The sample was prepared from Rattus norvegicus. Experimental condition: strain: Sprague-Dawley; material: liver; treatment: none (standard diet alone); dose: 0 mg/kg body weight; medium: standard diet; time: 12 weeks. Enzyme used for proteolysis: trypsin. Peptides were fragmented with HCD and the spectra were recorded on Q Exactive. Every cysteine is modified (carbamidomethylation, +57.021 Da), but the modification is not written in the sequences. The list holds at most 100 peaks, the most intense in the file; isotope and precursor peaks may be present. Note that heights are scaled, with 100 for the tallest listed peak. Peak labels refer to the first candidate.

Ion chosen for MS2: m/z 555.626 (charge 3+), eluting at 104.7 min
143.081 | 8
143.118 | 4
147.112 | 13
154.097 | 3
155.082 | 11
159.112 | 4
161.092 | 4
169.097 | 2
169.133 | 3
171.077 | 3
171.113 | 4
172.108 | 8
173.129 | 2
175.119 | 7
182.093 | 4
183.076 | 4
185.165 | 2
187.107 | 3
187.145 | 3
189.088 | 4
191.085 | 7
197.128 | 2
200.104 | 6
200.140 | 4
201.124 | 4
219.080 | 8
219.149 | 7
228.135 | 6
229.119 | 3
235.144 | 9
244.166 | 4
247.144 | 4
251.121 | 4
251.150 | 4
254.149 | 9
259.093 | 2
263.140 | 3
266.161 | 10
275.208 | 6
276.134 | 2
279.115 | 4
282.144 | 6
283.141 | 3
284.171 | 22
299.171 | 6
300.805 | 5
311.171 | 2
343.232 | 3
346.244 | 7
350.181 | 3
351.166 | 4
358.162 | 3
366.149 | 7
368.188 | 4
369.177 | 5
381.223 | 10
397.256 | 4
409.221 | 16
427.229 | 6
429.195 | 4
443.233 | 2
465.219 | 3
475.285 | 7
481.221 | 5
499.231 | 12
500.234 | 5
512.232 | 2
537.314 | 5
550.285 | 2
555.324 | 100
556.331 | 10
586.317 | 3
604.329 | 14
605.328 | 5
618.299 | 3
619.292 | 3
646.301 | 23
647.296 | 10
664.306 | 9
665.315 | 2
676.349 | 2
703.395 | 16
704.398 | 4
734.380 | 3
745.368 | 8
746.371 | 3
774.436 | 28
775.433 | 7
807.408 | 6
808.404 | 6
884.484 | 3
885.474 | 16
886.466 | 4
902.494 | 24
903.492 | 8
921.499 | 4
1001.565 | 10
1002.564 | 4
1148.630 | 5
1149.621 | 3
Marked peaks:
mz,ion
143.12,AV-CO internal
147.11,y1
159.11,VS-CO internal
169.10,VS-H2O internal
171.11,AV internal
172.11,a2
182.09,b2-H2O
183.08,b2-NH3
187.11,VS internal
191.09,SM-CO internal
200.10,b2
200.14,AK internal
201.12,VE-CO internal
219.08,SM internal
219.15,FV-CO internal
228.14,VQ internal
229.12,VE internal
247.14,FV internal
251.12,MF-CO internal
259.09,EE internal
275.21,y2
279.12,MF internal
282.14,b3-NH3
299.17,b3
346.24,y3
358.16,VEE internal
366.15,SMF internal
368.19,b4-H2O
369.18,b4-NH3
429.20,AVEE internal
443.23,y8-NH3++
465.22,VSMF internal
475.29,y4
499.23,b5-H2O
500.23,b5-H2O 13C
586.32,y5-H2O
604.33,y5
605.33,y5 13C
646.30,b6-H2O
664.31,b6
665.32,b6 13C
703.40,y6
704.40,y6 13C
745.37,b7-H2O
746.37,b7-H2O 13C
774.44,y7
775.43,y7 13C
884.48,y8-H2O
885.47,y8-NH3
902.49,y8
903.49,y8 13C
1001.57,y9
1002.56,y9 13C
1148.63,y10
Assignment: QAVSMFVQAVEEAKK (99%)
Mods: none
Share of listed intensity explained: 52%
Cleavages seen: 12 of 14
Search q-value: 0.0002
Species: Rattus norvegicus
Precursor neutral mass: 1663.856 Da